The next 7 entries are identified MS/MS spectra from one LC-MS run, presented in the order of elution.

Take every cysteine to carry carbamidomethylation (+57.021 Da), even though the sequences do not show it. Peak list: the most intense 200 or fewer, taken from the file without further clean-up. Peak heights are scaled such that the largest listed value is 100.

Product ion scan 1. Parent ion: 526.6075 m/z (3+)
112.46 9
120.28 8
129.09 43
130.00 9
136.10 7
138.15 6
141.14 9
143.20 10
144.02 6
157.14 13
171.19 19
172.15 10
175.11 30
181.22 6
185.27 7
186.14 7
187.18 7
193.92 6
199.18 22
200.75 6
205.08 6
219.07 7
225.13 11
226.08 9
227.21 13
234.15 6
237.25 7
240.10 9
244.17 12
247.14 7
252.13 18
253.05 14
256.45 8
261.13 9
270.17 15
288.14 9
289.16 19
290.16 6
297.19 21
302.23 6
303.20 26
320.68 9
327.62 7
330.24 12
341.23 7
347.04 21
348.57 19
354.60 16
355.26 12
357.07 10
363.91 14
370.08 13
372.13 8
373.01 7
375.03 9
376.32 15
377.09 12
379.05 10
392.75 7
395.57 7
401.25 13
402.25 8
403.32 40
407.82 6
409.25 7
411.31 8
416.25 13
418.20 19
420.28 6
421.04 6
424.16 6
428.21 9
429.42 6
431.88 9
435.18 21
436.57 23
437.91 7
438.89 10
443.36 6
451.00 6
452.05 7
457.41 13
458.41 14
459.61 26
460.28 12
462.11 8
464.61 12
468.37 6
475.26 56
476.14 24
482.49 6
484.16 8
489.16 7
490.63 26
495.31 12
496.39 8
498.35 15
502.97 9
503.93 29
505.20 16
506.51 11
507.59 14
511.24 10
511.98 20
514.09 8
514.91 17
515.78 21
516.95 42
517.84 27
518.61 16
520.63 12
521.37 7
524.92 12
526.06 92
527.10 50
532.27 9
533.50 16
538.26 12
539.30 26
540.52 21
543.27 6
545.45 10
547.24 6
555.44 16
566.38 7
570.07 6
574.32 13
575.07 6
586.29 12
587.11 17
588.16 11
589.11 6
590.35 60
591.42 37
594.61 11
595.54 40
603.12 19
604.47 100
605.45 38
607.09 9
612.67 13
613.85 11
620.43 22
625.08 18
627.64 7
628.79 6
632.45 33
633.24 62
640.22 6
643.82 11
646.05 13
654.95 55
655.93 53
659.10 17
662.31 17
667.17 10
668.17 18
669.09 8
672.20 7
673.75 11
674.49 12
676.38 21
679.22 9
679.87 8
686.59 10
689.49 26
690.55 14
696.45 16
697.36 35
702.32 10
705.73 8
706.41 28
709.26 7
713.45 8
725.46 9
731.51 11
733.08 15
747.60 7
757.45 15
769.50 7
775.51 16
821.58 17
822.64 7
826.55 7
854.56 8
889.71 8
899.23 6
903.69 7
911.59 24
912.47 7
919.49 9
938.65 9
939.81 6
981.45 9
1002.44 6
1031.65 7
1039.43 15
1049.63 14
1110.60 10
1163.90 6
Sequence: LGVTPAQGEGEGAVHR, confident
Elemental formula: C66H108N22O23 | Order taken from the database: A6-E9, G10-A13, V14-H15
Ions assigned: y1 +R = 175.11 | y3 +VH = 411.31 | y7 = 725.46 | y11 = 1110.60 | y12^2 +P = 604.47 | y12^3 = 403.32 | y13^2 +T = 654.95 | y15^2 +GV = 733.08 | b2 +LG = 171.19 | b5 +VTP = 468.37 | b15^2 = 702.32 | y5 or b6 = 539.30 | y10 or b11 = 1039.43

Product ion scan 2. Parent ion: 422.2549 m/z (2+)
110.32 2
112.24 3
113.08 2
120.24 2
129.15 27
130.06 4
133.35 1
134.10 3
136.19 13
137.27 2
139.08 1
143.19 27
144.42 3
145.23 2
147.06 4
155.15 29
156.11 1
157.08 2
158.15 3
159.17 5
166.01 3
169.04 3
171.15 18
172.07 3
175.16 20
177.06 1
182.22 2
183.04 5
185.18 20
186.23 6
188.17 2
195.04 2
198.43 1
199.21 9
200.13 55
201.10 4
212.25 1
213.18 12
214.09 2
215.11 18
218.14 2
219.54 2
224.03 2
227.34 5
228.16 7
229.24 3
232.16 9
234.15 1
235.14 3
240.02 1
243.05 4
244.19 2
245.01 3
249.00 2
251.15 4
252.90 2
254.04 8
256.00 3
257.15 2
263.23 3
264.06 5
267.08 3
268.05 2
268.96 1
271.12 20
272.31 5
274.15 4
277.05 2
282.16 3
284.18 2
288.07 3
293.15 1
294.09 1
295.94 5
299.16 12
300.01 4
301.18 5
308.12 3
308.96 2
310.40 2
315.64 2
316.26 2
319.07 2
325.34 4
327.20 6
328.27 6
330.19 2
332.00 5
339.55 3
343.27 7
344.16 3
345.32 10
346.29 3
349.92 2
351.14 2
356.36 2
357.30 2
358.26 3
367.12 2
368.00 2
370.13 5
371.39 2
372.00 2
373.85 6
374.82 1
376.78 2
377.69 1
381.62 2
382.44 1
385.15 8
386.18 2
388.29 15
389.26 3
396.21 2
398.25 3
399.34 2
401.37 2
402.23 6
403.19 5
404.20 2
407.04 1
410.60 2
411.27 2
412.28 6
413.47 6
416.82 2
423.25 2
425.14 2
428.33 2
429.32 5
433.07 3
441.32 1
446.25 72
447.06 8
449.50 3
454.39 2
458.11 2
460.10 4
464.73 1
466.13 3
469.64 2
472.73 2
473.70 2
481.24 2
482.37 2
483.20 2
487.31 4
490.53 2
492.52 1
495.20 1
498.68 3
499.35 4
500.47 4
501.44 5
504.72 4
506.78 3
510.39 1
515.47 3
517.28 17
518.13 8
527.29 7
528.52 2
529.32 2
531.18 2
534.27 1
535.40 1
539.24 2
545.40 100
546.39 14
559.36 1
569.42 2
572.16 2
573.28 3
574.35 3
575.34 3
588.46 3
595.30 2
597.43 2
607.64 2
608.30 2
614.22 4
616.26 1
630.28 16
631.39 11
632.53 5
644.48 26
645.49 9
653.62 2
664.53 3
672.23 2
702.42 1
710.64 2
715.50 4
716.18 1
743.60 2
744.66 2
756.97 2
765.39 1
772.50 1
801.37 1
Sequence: AGAVVTLGR, confident
Elemental formula: C36H66N12O11 | Order taken from the database: A1-G2
Ions assigned: y1 +R = 175.16 | y2 +G = 232.16 | y3 +L = 345.32 | y4 +T = 446.25 | y5 +V = 545.40 | y6 +V = 644.48 | y7 +A = 715.50 | b2 +AG = 129.15 | b3 +A = 200.13 | b4 +V = 299.16 | b5 +V = 398.25 | b6 +T = 499.35 | y2-NH3 = 215.11 | y4-H2O = 428.33 | y4 M+1 = 447.06 | y5 M+1 = 546.39 | y6 M+1 = 645.49

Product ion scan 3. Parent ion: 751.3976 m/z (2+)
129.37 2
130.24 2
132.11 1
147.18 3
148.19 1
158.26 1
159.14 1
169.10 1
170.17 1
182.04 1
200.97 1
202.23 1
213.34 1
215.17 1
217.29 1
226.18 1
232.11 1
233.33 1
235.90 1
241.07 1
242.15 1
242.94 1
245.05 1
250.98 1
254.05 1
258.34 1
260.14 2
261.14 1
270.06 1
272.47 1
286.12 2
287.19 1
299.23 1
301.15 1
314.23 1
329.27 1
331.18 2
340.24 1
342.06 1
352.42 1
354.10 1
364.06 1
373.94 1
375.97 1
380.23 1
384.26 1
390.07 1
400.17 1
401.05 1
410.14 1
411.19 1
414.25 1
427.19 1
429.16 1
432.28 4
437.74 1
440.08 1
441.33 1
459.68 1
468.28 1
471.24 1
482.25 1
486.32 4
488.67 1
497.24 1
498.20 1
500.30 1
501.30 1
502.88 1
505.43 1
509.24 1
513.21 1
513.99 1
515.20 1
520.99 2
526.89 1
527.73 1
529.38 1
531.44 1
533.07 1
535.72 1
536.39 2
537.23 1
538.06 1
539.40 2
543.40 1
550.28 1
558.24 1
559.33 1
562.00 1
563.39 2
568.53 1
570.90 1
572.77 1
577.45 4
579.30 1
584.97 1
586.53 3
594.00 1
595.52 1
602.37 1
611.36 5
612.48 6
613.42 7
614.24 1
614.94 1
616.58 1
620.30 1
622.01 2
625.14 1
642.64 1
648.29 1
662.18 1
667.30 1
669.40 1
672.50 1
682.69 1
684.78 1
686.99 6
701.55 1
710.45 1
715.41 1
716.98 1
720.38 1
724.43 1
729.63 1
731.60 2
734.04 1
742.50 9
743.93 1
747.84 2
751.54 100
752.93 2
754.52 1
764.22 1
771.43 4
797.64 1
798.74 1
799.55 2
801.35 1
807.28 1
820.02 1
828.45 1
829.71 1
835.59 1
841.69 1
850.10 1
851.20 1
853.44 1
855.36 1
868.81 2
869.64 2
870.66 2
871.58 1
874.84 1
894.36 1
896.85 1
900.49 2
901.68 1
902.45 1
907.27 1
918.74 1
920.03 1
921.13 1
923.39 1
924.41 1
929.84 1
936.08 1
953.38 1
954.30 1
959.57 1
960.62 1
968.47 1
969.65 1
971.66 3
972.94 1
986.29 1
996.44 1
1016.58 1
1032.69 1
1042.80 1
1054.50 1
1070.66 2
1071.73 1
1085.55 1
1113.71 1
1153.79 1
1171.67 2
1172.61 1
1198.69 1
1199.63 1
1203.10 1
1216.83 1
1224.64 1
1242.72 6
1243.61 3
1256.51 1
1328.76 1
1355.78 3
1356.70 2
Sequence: ERQELDEAVTAIK, confident
Elemental formula: C63H108N18O24 | Order taken from the database: L5-D6
Ions assigned: y1 +K = 147.18 | y2 +I = 260.14 | y3 +A = 331.18 | y4 +T = 432.28 | y5 +V = 531.44 | y6 +A = 602.37 | y7 +E = 731.60 | y9 +LD = 959.57 | y11 +QE = 1216.83 | y12^2 +R = 686.99 | b2 +ER = 286.12 | b3 +Q = 414.25 | b4 +E = 543.40 | b6 +LD = 771.43 | b7 +E = 900.49 | b8 +A = 971.66 | b8^2 = 486.32 | b10 +VT = 1171.67 | b10^2 = 586.53 | b11 +A = 1242.72 | b12 +I = 1355.78 | y2-H2O = 242.15 | y3-NH3 = 314.23 | b11-H2O = 1224.64 | a2 = 258.34 | parent-H2O^2 = 742.50 | b7 M+1 = 901.68 | y9 M+1 = 960.62 | b10 M+1 = 1172.61 | b11 M+1 = 1243.61 | b12 M+1 = 1356.70

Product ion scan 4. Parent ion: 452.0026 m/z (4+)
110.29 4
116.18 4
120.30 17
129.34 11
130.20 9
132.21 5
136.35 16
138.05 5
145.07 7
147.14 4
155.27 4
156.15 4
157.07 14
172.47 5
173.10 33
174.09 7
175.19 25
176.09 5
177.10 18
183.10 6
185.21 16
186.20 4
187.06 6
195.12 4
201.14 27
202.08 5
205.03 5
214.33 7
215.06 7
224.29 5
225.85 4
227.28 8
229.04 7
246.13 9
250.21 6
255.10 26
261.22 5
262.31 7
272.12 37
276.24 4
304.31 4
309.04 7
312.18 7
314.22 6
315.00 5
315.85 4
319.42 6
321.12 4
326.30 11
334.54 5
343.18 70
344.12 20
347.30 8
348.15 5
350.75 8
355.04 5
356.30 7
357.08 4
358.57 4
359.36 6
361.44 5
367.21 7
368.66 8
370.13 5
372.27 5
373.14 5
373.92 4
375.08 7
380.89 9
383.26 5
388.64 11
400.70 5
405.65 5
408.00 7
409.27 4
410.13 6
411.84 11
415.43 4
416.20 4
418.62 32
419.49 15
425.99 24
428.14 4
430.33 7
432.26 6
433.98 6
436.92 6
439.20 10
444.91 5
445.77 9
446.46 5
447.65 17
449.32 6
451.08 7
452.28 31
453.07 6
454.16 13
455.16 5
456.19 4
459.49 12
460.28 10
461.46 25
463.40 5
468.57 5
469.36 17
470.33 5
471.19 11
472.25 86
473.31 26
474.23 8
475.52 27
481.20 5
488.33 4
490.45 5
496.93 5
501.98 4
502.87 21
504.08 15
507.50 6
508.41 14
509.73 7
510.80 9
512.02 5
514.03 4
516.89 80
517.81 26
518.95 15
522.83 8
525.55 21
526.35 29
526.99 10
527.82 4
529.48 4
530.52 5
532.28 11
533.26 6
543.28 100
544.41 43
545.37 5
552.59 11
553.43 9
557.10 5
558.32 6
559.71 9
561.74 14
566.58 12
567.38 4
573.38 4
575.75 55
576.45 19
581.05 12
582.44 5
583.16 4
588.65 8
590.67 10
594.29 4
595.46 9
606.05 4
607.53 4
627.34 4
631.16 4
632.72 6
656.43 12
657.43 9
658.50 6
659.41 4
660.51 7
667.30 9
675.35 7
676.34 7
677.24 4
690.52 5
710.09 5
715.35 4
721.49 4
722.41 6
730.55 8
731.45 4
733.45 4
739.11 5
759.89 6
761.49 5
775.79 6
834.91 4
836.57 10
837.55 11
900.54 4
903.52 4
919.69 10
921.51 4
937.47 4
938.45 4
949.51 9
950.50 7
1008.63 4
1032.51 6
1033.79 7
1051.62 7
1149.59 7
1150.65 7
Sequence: GGKIDHLDITVLAEAPR, confident
Elemental formula: C79H133N23O25 | Order taken from the database: G1-I4, H6-L7, T10-V11
Ions assigned: y1 +R = 175.19 | y2 +P = 272.12 | y3 +A = 343.18 | y4 +E = 472.25 | y5 +A = 543.28 | y6 +L = 656.43 | b4 = 356.30 | b5 +D = 471.19 | b7 +HL = 721.49 | b8^2 +D = 418.62 | b9 +I = 949.51 | b9^2 = 475.52 | b11 +TV = 1149.59 | b11^2 = 575.75 | b13^2 +LA = 667.30 | y1-H2O = 157.07 | y2-NH3 = 255.10 | b10-H2O^2 = 516.89 | parent-H2O^4 = 447.65 | y4 M+1 = 473.31 | y5 M+1 = 544.41

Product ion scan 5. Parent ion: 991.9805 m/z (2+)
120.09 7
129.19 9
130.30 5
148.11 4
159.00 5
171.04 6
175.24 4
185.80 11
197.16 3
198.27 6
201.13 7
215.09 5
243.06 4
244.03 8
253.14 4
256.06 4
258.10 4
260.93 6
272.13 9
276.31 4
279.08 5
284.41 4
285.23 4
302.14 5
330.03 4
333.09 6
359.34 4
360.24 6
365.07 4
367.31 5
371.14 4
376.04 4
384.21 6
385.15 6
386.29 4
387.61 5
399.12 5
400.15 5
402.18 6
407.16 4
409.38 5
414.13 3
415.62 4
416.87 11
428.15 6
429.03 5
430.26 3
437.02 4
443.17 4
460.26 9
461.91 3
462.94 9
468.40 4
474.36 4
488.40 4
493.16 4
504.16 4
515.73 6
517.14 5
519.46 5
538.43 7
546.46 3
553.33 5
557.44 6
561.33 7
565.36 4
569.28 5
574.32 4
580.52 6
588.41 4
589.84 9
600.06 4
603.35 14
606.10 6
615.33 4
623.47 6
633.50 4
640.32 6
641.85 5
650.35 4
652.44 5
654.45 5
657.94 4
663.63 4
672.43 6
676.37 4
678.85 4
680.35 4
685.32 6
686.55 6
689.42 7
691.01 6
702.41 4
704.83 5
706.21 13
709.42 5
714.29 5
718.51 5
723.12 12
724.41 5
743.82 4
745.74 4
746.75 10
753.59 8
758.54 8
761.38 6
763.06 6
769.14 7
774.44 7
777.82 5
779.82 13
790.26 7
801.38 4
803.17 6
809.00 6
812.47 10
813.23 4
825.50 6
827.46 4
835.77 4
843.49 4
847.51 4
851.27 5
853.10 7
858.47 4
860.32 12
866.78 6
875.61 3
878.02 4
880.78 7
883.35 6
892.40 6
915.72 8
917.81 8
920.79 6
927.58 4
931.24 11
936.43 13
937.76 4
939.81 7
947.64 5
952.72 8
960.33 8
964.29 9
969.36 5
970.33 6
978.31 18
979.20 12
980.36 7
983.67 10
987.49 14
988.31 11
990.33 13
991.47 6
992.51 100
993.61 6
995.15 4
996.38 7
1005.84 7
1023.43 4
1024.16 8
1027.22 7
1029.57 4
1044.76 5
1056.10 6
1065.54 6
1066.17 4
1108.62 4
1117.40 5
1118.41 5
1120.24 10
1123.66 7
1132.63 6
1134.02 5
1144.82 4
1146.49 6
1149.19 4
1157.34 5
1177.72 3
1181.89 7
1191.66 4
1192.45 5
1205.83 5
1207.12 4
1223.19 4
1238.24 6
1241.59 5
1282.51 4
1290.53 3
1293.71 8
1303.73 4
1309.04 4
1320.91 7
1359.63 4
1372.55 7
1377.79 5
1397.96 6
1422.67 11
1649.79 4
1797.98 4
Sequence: GKFDLEDLSMQLAQMEK, fairly confident
Elemental formula: C85H139N21O29S2 | Order taken from the database: G1-F3, D4-L5, Q11-L12, A13-Q14, M15-K17
Ions assigned: y3 +MEK = 407.16 | y5 +AQ = 606.10 | y7 +QL = 847.51 | y8 +M = 978.31 | y9 +S = 1065.54 | y10^2 +L = 589.84 | y11 +D = 1293.71 | y12 +E = 1422.67 | b3 +GKF = 333.09 | b5 +DL = 561.33 | y4-H2O = 517.14 | b12-H2O = 1359.63 | Imm-F = 120.09 | y8 M+1 = 979.20

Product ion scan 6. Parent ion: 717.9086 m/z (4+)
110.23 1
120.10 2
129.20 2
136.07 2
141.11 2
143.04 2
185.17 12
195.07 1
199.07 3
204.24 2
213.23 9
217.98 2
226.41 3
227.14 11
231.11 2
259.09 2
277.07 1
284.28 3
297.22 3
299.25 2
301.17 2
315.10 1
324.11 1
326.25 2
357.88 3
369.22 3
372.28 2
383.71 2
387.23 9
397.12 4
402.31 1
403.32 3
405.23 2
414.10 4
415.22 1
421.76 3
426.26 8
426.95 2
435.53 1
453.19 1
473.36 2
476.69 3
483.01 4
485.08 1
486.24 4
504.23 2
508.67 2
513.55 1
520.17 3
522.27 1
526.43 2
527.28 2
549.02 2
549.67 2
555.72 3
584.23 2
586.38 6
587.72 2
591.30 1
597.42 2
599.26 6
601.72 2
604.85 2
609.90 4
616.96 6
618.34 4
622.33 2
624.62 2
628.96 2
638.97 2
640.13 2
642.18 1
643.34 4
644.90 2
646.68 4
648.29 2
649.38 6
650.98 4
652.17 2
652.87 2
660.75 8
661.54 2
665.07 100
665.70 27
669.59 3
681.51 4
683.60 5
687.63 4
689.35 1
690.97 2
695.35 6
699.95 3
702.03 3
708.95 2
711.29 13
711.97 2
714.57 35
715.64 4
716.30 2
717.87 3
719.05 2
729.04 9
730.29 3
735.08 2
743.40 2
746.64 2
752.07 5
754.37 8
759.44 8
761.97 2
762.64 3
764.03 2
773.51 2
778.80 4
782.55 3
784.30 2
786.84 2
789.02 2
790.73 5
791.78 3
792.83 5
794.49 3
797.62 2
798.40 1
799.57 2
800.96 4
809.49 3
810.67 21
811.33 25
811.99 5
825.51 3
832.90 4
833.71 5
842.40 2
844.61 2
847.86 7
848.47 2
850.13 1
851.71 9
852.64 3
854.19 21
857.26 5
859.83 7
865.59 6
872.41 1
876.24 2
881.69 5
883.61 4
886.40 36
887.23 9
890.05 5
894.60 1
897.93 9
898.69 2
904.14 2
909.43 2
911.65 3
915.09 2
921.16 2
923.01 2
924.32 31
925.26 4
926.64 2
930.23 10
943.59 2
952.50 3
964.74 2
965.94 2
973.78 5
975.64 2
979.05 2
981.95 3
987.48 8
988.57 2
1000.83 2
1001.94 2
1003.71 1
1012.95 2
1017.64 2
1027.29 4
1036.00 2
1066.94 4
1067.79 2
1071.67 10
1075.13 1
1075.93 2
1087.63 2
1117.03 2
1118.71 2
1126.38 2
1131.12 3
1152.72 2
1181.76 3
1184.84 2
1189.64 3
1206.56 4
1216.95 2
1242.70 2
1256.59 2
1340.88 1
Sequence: LVPEGIEGQVPYKGPVAAVLHQLAGGLR, fairly confident
Elemental formula: C131H214N36O36 | Order taken from the database: L1-V2, E4-E7, G8-V10, P11-L20, L23-R28
Ions assigned: y6 = 586.38 | y7 +Q = 714.57 | y8 +H = 851.71 | y18^2 = 924.32 | y21^3 +GQV = 711.29 | y25^3 = 854.19 | y26^3 +P = 886.40 | b2 +LV = 213.23 | a2 = 185.17 | y7 M+1 = 715.64 | y8 M+1 = 852.64

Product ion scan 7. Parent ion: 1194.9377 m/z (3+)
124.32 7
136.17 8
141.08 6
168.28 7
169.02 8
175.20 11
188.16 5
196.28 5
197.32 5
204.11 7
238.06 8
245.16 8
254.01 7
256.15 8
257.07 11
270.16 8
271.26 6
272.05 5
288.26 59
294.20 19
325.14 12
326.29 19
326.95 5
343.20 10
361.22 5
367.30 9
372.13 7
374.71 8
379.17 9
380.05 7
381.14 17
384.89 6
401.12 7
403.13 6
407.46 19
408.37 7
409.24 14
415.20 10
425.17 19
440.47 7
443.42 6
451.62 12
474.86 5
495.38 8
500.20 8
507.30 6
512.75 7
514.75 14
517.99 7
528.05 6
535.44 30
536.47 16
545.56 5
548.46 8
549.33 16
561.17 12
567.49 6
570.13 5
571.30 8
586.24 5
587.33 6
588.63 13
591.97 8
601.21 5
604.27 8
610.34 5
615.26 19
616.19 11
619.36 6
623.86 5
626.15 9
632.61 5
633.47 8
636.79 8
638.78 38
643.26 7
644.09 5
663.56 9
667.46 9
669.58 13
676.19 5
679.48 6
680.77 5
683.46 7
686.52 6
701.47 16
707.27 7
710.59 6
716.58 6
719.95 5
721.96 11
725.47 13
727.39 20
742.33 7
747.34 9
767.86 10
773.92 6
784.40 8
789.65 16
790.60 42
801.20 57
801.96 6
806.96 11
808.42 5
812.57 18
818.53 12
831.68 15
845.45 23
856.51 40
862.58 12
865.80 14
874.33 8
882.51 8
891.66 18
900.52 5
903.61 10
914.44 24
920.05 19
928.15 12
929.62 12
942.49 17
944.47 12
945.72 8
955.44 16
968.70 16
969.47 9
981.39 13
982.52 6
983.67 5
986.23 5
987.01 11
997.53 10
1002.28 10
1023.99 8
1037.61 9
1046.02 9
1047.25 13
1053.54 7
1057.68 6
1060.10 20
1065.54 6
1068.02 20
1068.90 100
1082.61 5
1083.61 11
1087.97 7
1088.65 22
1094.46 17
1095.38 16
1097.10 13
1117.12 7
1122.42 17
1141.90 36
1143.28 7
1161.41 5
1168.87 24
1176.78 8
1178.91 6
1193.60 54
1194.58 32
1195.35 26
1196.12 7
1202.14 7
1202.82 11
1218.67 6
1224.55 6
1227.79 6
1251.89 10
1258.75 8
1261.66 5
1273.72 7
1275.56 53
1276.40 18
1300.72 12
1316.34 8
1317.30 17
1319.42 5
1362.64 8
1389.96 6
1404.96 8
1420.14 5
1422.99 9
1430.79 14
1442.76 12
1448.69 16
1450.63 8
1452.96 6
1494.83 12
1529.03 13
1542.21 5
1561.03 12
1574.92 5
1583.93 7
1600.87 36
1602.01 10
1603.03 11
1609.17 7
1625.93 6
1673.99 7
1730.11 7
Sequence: LSAHFSACGYVPASPPVLQPVEPFLELSGEDIR, fairly confident
Elemental formula: C163H248N40O49S | Order taken from the database: L1-H4, F5-S6, A7-C8, G9-Y10, V11-S14, P15-L18, P20-E22, P23-E30
Ions assigned: y1 +R = 175.20 | y2 +I = 288.26 | y3 +D = 403.13 | y11 = 1275.56 | y11^2 = 638.78 | y14 +PVE = 1600.87 | y14^2 = 801.20 | y19^2 = 1068.02 | b4 = 409.24 | b6 +FS = 643.26 | b8 +AC = 874.33 | b10 +GY = 1094.46 | b14 = 1448.69 | b18^2 = 928.15 | y5-H2O = 571.30 | y8-H2O = 900.52 | b8-H2O = 856.51 | b14-H2O = 1430.79 | b17-H2O^2 = 862.58 | Imm-Y = 136.17 | y11 M+1 = 1276.40 | y14 M+1 = 1602.01

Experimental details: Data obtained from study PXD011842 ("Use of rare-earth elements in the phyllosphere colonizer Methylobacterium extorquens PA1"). Species: Methylorubrum extorquens PA1. Sample details: strain: PA1; material: bacterial cells. The digest was prepared with trypsin. The measurements used Orbitrap Fusion as the mass spectrometer and HCD for fragmentation. Fragment masses are of low resolution, good to about 0.5 m/z.